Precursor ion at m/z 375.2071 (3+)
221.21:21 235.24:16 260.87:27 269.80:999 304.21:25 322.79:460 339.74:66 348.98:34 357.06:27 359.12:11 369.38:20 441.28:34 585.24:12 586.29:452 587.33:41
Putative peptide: (tmt)-LQDPHER
Estimated confidence: high
Monoisotopic mass: 1122.5985 Da
Error: +0.9 ppm
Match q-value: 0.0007
Protein: SWI/SNF-related matrix-associated actin-dependent regulator of chromatin subfamily D member 1 (Smarcd1, Q61466)
Protein positions: 328-334
Protein's organism: Mus musculus
Neutral mass: 1122.599 Da
Residues the ladder does not order: L1-D3, E6-R7
Matched peaks:
221.21 y3^2
269.80 y4^2
304.21 y2
369.38 precursor-H2O^3
441.28 y3
586.29 b3
587.33 b3 13C

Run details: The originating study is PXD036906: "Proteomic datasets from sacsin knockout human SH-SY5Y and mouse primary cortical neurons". The origin of the sample is Mus musculus. The sample was digested using trypsin. Fragmentation: CID. Fragment m/z values are accurate only to about 0.5.